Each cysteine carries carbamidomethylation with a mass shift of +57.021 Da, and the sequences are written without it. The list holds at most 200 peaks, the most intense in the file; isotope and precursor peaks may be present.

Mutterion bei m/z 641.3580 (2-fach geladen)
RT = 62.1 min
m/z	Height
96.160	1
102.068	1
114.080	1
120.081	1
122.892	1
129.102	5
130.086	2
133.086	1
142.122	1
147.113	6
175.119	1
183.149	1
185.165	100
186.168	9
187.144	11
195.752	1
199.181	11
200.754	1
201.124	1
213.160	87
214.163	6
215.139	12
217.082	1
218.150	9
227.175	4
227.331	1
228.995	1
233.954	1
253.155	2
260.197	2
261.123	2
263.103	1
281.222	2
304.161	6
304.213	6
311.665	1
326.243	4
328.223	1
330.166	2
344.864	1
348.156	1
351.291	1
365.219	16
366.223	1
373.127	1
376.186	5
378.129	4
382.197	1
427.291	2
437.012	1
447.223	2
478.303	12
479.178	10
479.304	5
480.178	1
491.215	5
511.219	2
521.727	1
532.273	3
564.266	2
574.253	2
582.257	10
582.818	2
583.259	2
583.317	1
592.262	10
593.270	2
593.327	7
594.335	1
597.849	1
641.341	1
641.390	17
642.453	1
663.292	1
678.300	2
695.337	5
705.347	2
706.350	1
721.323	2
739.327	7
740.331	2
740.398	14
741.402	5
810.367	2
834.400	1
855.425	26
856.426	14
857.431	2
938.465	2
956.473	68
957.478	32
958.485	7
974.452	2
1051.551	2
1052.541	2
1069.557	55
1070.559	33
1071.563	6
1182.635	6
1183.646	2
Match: VLITDFDLFAK (0.99)
Chemical formula: C62H96N12O17 | Explained intensity: 83% | Bond coverage: 10 of 10 | Protein: Sll1528 protein (sll1528, P74358) | Protein positions: 3-13 | Organism: Synechocystis sp. | Residues whose order the peaks leave open: none
Ions assigned:
- 147.113: y1
- 218.150: y2
- 365.219: y3
- 478.303: y4
- 593.327: y5
- 740.398: y6
- 855.425: y7
- 956.473: y8
- 1069.557: y9
- 1182.635: y10
- 213.160: b2
- 326.243: b3
- 427.291: b4
- 129.102: y1-18
- 130.086: y1-17
- 201.124: y2-17
- 938.465: y8-18
- 1051.551: y9-18
- 582.818: y10-18(2+)
- 185.165: a2
- 187.144: int. IT-28
- 199.181: int. LI-28
- 215.139: int. IT
- 217.082: int. TD
- 227.175: int. LI
- 263.103: int. DF
- 328.223: int. LIT
- 330.166: int. ITD
- 376.186: int. FDL
- 378.129: int. DFD
- 447.223: int. DLFA
- 479.178: int. TDFD
- 491.215: int. DFDL
- 120.081: immonium F
- 186.168: a2 isotope
- 214.163: b2 isotope
- 366.223: y3 isotope
- 479.304: y4 isotope
- 480.178: int. TDFD isotope
- 583.317: y10-18(2+) isotope
- 594.335: y5 isotope
- 741.402: y6 isotope
- 856.426: y7 isotope
- 857.431: y7 2nd isotope
- 957.478: y8 isotope
- 958.485: y8 2nd isotope
- 1070.559: y9 isotope
- 1071.563: y9 2nd isotope
- 1183.646: y10 isotope

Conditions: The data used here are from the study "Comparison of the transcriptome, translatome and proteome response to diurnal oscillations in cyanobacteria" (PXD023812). The biological material was derived from Synechocystis sp. PCC 6803 substr. GT-I. Recorded for this sample: strain: PCC 6803 substrain GT-I; material: cells; medium: BG-11; setting: turbidostat photobioreactor, artificial day-night light regime, 7% CO2. The proteins were cleaved with trypsin. Instrument and fragmentation method: Q Exactive HF, HCD.